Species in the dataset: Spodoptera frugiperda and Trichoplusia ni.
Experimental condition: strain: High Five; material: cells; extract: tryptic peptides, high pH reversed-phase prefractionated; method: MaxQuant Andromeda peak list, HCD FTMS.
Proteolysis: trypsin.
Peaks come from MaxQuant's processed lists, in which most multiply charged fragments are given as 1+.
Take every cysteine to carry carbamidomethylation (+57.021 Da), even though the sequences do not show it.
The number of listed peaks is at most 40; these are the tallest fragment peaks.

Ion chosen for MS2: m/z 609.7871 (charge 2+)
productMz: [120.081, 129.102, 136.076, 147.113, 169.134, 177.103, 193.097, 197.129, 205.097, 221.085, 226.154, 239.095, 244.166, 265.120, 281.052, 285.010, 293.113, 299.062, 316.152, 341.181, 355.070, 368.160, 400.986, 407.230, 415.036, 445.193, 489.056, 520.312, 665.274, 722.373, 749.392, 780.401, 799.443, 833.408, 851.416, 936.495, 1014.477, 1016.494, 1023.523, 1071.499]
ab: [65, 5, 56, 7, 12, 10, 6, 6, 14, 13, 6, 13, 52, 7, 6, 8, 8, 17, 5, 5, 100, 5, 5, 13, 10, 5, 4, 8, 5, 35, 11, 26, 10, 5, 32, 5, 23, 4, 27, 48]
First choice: FGYESDLYPK, 99%
Modifications: none
Error: -0.7 ppm
Explained intensity: 58%
Bond coverage: 8 of 9
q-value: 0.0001
Neutral mass: 1217.560 Da
Assigned peaks: 120.081 = F immonium, 136.076 = Y immonium, 244.166 = y2, 1071.499 = y9, 722.373 = y6, 851.416 = y7, 1014.477 = y8, 205.097 = b2, 407.230 = y3, 177.103 = a2, 520.312 = y4, 293.113 = internal YE, 265.120 = internal YE-CO, 147.113 = y1, 226.154 = y2-H2O, 445.193 = internal ESDL, 129.102 = y1-H2O, 833.408 = y7-H2O, 316.152 = internal SDL, 368.160 = b3